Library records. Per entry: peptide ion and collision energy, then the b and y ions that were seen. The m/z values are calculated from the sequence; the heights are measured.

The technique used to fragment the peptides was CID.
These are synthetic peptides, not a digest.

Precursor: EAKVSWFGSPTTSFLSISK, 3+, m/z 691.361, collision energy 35
(201.09, 1) b2
(234.14, 7) y2
(258.14, 1) b5^2
(274.18, 5) y5^2
(329.18, 1) b3
(347.23, 3) y3
(347.71, 1) y6^2
(351.18, 2) b6^2
(391.23, 4) y7^2
(428.25, 2) b4
(434.26, 34) y4
(453.23, 1) b8^2
(492.27, 2) y9^2
(515.28, 3) b5
(540.80, 50) y10^2
(545.27, 5) b10^2
(547.34, 50) y5
(584.32, 31) y11^2
(612.83, 24) y12^2
(646.32, 23) b12^2
(694.41, 1) y6
(701.36, 6) b6
(763.37, 100) b14^2
(779.40, 3) y14^2
(781.45, 13) y7
(819.91, 47) b15^2
(848.43, 8) b7
(863.43, 10) b16^2
(872.45, 11) y16^2
(882.49, 5) y8
(936.50, 8) y17^2
(963.49, 3) b18^2
(972.02, 7) y18^2
(983.54, 4) y9
(992.48, 18) b9
(1080.59, 13) y10
(1089.54, 2) b10
(1167.63, 4) y11
(1190.58, 1) b11
(1224.65, 4) y12
(1371.72, 1) y13
(1378.66, 1) b13
(1525.73, 1) b14
(1638.82, 1) b15

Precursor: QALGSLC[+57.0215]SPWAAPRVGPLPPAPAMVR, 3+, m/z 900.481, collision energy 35
(274.19, 1) y2
(287.16, 1) y5^2
(313.19, 4) b3
(370.21, 1) b4
(371.21, 1) y7^2
(405.23, 1) y3
(419.73, 11) y8^2
(457.24, 2) b5
(476.26, 1) y4
(476.28, 1) y9^2
(553.31, 6) y11^2
(570.32, 5) b6
(573.32, 3) y5
(644.35, 1) y6
(680.90, 2) y13^2
(729.42, 88) y14^2
(730.36, 25) b7
(741.41, 4) y7
(748.38, 3) b14^2
(764.94, 57) y15^2
(797.91, 3) b15^2
(800.46, 29) y16^2
(817.39, 6) b8
(826.42, 4) b16^2
(838.46, 19) y8
(874.95, 1) b17^2
(893.50, 4) y17^2
(914.44, 1) b9
(931.49, 5) b18^2
(942.03, 86) y18^2
(951.54, 1) y9
(985.54, 65) y19^2
(1028.54, 2) b20^2
(1048.60, 7) y10
(1064.06, 2) b21^2
(1065.56, 100) y20^2
(1100.52, 6) b10
(1105.62, 9) y11
(1112.59, 1) b22^2
(1122.10, 34) y21^2
(1165.62, 25) y22^2
(1171.56, 4) b11
(1194.13, 67) y23^2
(1204.69, 4) y12
(1213.63, 1) b24^2
(1242.59, 8) b12
(1250.67, 45) y24^2
(1286.19, 2) y25^2
(1339.65, 1) b13
(1457.84, 1) y14
(1495.75, 1) b14
(1594.82, 1) b15
(1599.92, 1) y16
(1651.84, 1) b16
(1861.97, 1) b18

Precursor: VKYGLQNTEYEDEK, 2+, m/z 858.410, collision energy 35
(276.16, 17) y2
(391.18, 25) y3
(391.23, 25) b3
(402.22, 1) b7^2
(448.26, 4) b4
(514.21, 2) y8^2
(517.27, 1) b9^2
(520.22, 12) y4
(561.34, 10) b5
(578.24, 2) y9^2
(663.30, 1) y11^2
(663.32, 1) b11^2
(683.29, 44) y5
(689.40, 18) b6
(720.84, 3) b12^2
(744.83, 45) y12^2
(785.36, 6) b13^2
(803.44, 10) b7
(808.88, 57) y13^2
(812.33, 16) y6
(904.49, 5) b8
(913.38, 29) y7
(1027.42, 60) y8
(1033.53, 27) b9
(1155.48, 36) y9
(1196.59, 18) b10
(1268.56, 13) y10
(1325.59, 79) y11
(1325.64, 79) b11
(1440.66, 84) b12
(1488.65, 100) y12
(1569.71, 21) b13
(1616.74, 1) y13

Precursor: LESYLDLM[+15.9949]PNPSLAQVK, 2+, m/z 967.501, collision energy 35
(330.17, 1) b3
(374.24, 2) y3
(445.28, 6) y4
(477.27, 1) y9^2
(493.23, 1) b4
(550.79, 1) y10^2
(558.36, 2) y5
(606.31, 2) b5
(607.33, 1) y11^2
(645.39, 1) y6
(721.34, 11) b6
(721.39, 11) y13^2
(742.45, 14) y7
(802.92, 1) y14^2
(834.42, 11) b7
(846.44, 4) y15^2
(856.49, 2) y8
(910.96, 1) y16^2
(953.54, 100) y9
(981.46, 10) b8
(1078.51, 1) b9
(1100.58, 30) y10
(1192.56, 5) b10
(1213.66, 11) y11
(1289.61, 1) b11
(1328.69, 15) y12
(1376.64, 1) b12
(1441.77, 4) y13
(1489.72, 3) b13
(1560.76, 2) b14
(1604.84, 1) y14
(1688.82, 1) b15
(1691.87, 1) y15
(1787.89, 1) b16
(1820.91, 1) y16

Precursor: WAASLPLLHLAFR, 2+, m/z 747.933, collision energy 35
(258.12, 2) b2
(322.19, 2) y2
(329.16, 3) b3
(393.22, 3) y3
(416.19, 3) b4
(435.27, 1) y7^2
(483.80, 6) y8^2
(495.28, 1) b9^2
(506.31, 5) y4
(529.28, 9) b5
(540.34, 3) y9^2
(583.86, 5) y10^2
(587.34, 1) b11^2
(619.37, 15) y11^2
(626.33, 1) b6
(643.37, 13) y5
(654.89, 3) y12^2
(739.41, 14) b7
(756.45, 5) y6
(852.50, 1) b8
(869.54, 3) y7
(966.59, 100) y8
(989.56, 3) b9
(1079.67, 7) y9
(1102.64, 3) b10
(1166.70, 7) y10
(1173.68, 2) b11
(1237.74, 5) y11
(1308.78, 1) y12
(1320.75, 2) b12

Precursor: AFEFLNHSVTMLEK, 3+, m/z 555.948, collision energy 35
(195.12, 1) y3^2
(219.11, 13) b2
(276.16, 1) y2
(311.17, 1) y5^2
(348.16, 4) b3
(389.24, 1) y3
(404.22, 1) y7^2
(430.21, 1) b7^2
(472.75, 1) y8^2
(473.72, 2) b8^2
(495.22, 3) b4
(520.28, 2) y4
(523.26, 7) b9^2
(529.77, 10) y9^2
(573.78, 1) b10^2
(586.31, 12) y10^2
(608.31, 2) b5
(621.33, 14) y5
(639.30, 1) b11^2
(659.84, 31) y11^2
(695.84, 1) b12^2
(720.40, 4) y6
(722.35, 1) b6
(724.37, 100) y12^2
(797.90, 6) y13^2
(807.43, 1) y7
(859.41, 1) b7
(944.49, 1) y8
(946.44, 1) b8
(1045.51, 1) b9
(1058.53, 1) y9
(1171.61, 1) y10
(1277.60, 1) b11

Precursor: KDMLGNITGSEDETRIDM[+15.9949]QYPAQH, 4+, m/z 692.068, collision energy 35
(226.62, 5) y4^2
(244.13, 1) b2
(273.14, 1) b5^2
(284.14, 2) y2
(308.15, 4) y5^2
(355.17, 4) y3
(372.18, 11) y6^2
(375.17, 4) b3
(386.70, 5) b7^2
(437.23, 18) b8^2
(445.69, 19) y7^2
(452.23, 100) y4
(459.22, 2) y11^3
(465.74, 4) b9^2
(488.25, 10) b4
(502.23, 6) y12^3
(503.21, 4) y8^2
(509.26, 5) b10^2
(545.28, 2) b5
(559.75, 11) y9^2
(573.78, 15) b11^2
(587.62, 2) b16^3
(612.60, 7) y15^3
(615.29, 35) y5
(625.96, 19) b17^3
(631.61, 33) y16^3
(637.80, 13) y10^2
(659.32, 25) b6
(665.29, 17) y17^3
(674.98, 63) b18^3
(695.81, 2) b13^2
(702.98, 5) y18^3
(717.66, 39) b19^3
(743.35, 14) y6
(746.34, 7) b14^2
(752.85, 15) y12^2
(772.02, 40) b20^3
(772.40, 87) b7
(804.37, 7) b21^3
(810.36, 51) y13^2
(824.39, 10) b15^2
(841.38, 7) y22^3
(870.73, 13) b23^3
(873.45, 21) b8
(874.88, 21) y14^2
(879.72, 14) y23^3
(880.93, 13) b16^2
(890.38, 9) y7
(918.40, 27) y15^2
(930.47, 13) b9
(938.44, 28) b17^2
(946.91, 56) y16^2
(997.43, 27) y17^2
(1005.41, 3) y8
(1011.96, 15) b18^2
(1017.50, 4) b10
(1075.99, 89) b19^2
(1118.49, 1) y9
(1139.51, 1) y20^2
(1146.55, 2) b11
(1157.52, 9) b20^2
(1261.57, 1) y22^2
(1261.57, 1) b12
(1274.59, 1) y10
(1491.66, 1) b14

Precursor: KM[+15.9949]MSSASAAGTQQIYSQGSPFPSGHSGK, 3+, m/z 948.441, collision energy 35
(291.12, 3) b5^2
(291.17, 3) y3
(326.64, 2) b6^2
(335.17, 1) y7^2
(370.16, 3) b7^2
(407.18, 2) b3
(428.23, 1) y4
(441.20, 3) b9^2
(457.23, 4) y9^2
(469.71, 6) b10^2
(485.25, 4) y5
(494.21, 3) b4
(500.75, 5) y10^2
(529.26, 6) y11^2
(572.28, 4) y6
(581.24, 9) b5
(584.26, 5) b12^2
(593.29, 7) y12^2
(648.29, 8) b13^2
(652.28, 11) b6
(669.33, 51) y7
(704.83, 7) b14^2
(718.33, 16) y14^2
(739.31, 6) b7
(786.36, 17) b15^2
(810.35, 15) b8
(816.40, 9) y8
(829.88, 19) b16^2
(881.39, 25) b9
(893.91, 26) b17^2
(913.45, 100) y9
(922.42, 20) b18^2
(953.46, 4) y18^2
(965.94, 11) b19^2
(981.97, 13) y19^2
(1000.48, 16) y10
(1014.46, 7) b20^2
(1017.49, 15) y20^2
(1039.45, 12) b11
(1053.01, 6) y21^2
(1057.51, 37) y11
(1088.00, 14) b21^2
(1096.52, 14) y22^2
(1132.04, 13) y23^2
(1136.52, 7) b22^2
(1167.51, 7) b12
(1175.56, 16) y24^2
(1185.56, 24) y12
(1208.55, 4) b24^2
(1219.07, 15) y25^2
(1272.60, 24) y13
(1277.08, 26) b25^2
(1284.59, 17) y26^2
(1295.57, 12) b13
(1320.59, 7) b26^2
(1349.11, 7) b27^2
(1358.11, 34) y27^2
(1408.66, 9) b14
(1435.66, 18) y14
(1548.74, 7) y15
(1571.72, 4) b15
(1658.75, 2) b16
(1676.80, 1) y16
(1786.81, 1) b17
(1804.86, 1) y17
(1930.86, 1) b19

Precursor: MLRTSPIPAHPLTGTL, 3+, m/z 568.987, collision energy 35
(201.12, 1) b3^2
(233.15, 2) y2
(245.13, 1) b2
(290.17, 1) y3
(295.16, 1) b5^2
(343.69, 50) b6^2
(391.22, 6) y4
(400.23, 70) b7^2
(401.23, 4) b3
(448.75, 2) b8^2
(453.76, 100) y9^2
(484.27, 2) b9^2
(502.28, 2) b4
(504.30, 1) y5
(510.30, 3) y10^2
(552.80, 12) b10^2
(589.31, 4) b5
(601.33, 2) b11^2
(601.36, 2) y6
(602.34, 1) y12^2
(652.86, 1) y13^2
(657.87, 11) b12^2
(686.37, 3) b6
(708.40, 13) b13^2
(730.91, 1) y14^2
(736.91, 14) b14^2
(787.43, 94) b15^2
(787.46, 94) y15^2
(799.45, 58) b7
(809.45, 2) y8
(906.50, 56) y9
(967.54, 1) b9
(1104.60, 1) b10

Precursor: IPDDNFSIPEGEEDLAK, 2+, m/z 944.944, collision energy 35
(326.17, 1) b3
(331.23, 1) y3
(441.20, 2) b4
(446.26, 1) y4
(494.24, 1) y9^2
(550.78, 1) y10^2
(555.24, 1) b5
(575.30, 3) y5
(594.29, 1) y11^2
(702.31, 3) b6
(704.35, 1) y6
(761.37, 7) y7
(782.36, 1) y14^2
(789.34, 5) b7
(888.40, 10) y16^2
(890.41, 1) y8
(902.43, 15) b8
(987.46, 100) y9
(999.48, 1) b9
(1100.55, 8) y10
(1128.52, 2) b10
(1185.54, 1) b11
(1187.58, 14) y11
(1314.58, 1) b12
(1334.65, 4) y12
(1443.63, 1) b13
(1448.69, 3) y13
(1558.65, 2) b14
(1563.72, 1) y14
(1671.74, 1) b15
(1678.74, 2) y15
(1742.78, 1) b16
(1775.80, 1) y16

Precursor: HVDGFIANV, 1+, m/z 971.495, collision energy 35
(352.16, 11) b3
(409.18, 1) b4
(416.25, 2) y4
(556.25, 48) b5
(563.32, 1) y5
(620.34, 1) y6
(669.34, 96) b6
(735.37, 8) y7
(740.37, 100) b7
(834.44, 4) y8
(854.42, 90) b8

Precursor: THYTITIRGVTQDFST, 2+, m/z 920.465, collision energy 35
(354.17, 1) y3
(402.18, 12) b3
(469.19, 1) y4
(503.22, 5) b4
(522.29, 1) b9^2
(562.29, 1) y10^2
(597.25, 4) y5
(616.31, 8) b5
(622.34, 3) b11^2
(669.36, 1) y12^2
(686.37, 7) b12^2
(698.30, 12) y6
(717.36, 6) b6
(743.89, 30) b13^2
(797.37, 3) y7
(801.41, 13) y14^2
(817.42, 91) b14^2
(830.44, 13) b7
(854.39, 7) y8
(860.94, 100) b15^2
(869.94, 5) y15^2
(986.54, 20) b8
(1010.49, 21) y9
(1043.56, 2) b9
(1123.57, 10) y10
(1142.63, 44) b10
(1224.62, 28) y11
(1243.68, 12) b11
(1337.71, 8) y12
(1371.74, 10) b12
(1438.75, 14) y13
(1486.76, 3) b13
(1601.82, 18) y14
(1633.83, 1) b14
(1720.87, 1) b15